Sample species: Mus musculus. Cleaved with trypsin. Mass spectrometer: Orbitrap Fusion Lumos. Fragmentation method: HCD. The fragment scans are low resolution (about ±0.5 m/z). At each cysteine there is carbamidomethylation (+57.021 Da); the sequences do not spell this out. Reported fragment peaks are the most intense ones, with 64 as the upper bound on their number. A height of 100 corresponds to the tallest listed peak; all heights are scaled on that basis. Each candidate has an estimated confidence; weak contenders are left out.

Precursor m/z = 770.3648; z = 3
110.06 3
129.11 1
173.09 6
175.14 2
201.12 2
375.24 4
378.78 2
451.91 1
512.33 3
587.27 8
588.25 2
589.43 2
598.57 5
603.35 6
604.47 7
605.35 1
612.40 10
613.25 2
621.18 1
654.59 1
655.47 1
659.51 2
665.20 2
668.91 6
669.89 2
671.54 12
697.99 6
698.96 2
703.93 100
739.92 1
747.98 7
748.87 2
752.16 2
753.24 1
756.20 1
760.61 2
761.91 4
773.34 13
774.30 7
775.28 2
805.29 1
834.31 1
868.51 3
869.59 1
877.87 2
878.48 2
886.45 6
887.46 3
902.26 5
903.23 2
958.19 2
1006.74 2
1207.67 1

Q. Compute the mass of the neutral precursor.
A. The calculation (m/z − 1.00728) × 3 returns 2308.073 Da.

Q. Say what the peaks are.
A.
mz,ion
175.14,y1 +R
375.24,y3 +TV
587.27,y5 +PD
773.34,y6 +W
886.45,y7 +I
512.33,y8 2+ +H
604.47,y10 2+ +PS
671.54,y17 3+
201.12,b2 +SL
868.51,y7-H2O
173.09,a2
703.93,y12 2+ or y18 3+
110.06,imm(H)
588.25,y5 isotope
869.59,y7-H2O isotope
887.46,y7 isotope

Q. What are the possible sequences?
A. SLPPCSCTAQPSHIWPDTVR
Confidence: secure, 99%